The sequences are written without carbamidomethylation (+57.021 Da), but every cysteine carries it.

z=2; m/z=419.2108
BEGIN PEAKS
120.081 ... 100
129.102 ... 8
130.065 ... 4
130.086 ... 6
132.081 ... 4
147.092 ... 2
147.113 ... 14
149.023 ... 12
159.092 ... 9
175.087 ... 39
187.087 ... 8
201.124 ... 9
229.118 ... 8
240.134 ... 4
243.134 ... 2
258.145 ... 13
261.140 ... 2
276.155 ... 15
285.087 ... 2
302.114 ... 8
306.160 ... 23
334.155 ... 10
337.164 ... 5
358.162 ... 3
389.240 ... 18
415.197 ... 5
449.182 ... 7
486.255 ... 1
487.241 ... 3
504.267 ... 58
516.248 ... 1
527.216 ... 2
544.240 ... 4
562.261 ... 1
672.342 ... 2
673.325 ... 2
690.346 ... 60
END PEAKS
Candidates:
1) FWDLEK (confidence 99%)
Modified residues: none | Molecular formula: C41H56N8O11 | Theoretical neutral mass: 836.4069 Da | Share of listed intensity explained: 83% | Species: Homo sapiens | Measured neutral mass: 836.407 Da | Stretches of unproven order: none
Fragment matches:
147.113 → y1
276.155 → y2
389.240 → y3
504.267 → y4
690.346 → y5
334.155 → b2
449.182 → b3
562.261 → b4
129.102 → y1-H2O
130.086 → y1-NH3
258.145 → y2-H2O
486.255 → y4-H2O
487.241 → y4-NH3
672.342 → y5-H2O
673.325 → y5-NH3
337.164 → y5-NH3 2+
306.160 → a2
201.124 → internal DL-CO
229.118 → internal DL
243.134 → internal LE
302.114 → internal WD
358.162 → internal DLE
415.197 → internal WDL
544.240 → internal WDLE
120.081 → imm. F
159.092 → imm. W

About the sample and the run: Organism of origin: Homo sapiens. The peptides result from digestion with trypsin. Spectra were acquired by HCD fragmentation.